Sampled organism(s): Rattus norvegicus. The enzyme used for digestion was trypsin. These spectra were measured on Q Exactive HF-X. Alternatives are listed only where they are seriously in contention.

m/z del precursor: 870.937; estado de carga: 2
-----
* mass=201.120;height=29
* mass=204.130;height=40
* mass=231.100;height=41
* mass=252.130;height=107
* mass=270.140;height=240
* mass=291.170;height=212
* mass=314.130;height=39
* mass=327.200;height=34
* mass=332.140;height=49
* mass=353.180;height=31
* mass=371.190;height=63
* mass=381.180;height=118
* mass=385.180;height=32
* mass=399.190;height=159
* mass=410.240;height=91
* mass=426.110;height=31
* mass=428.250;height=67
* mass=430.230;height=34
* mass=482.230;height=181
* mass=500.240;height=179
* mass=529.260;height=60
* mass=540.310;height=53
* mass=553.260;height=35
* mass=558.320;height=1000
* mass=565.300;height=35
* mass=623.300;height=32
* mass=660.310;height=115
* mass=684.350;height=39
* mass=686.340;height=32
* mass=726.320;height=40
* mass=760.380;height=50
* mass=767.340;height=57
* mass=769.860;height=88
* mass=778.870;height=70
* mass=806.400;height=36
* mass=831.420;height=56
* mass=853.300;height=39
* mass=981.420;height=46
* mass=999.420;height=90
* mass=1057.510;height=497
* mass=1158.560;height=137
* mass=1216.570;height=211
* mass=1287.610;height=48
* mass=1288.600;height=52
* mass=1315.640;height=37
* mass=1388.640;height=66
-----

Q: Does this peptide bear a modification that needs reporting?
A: No reportable modification.

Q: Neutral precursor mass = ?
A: The neutral mass is 1739.859 Da, from (m/z − 1.00728) × 2.

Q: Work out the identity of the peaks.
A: [(291.170, "y3"), (529.260, "y11 2+"), (540.310, "y6-H2O"), (558.320, "y6"), (565.300, "b6-H2O"), (684.350, "b7"), (760.380, "y8"), (769.860, "y16-H2O 2+"), (778.870, "y16 2+"), (831.420, "y9"), (1057.510, "y11"), (1158.560, "y12"), (1287.610, "y13"), (1388.640, "y14")]

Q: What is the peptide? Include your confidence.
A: ALPATETPEASDPGISGK
Reliability: 0.99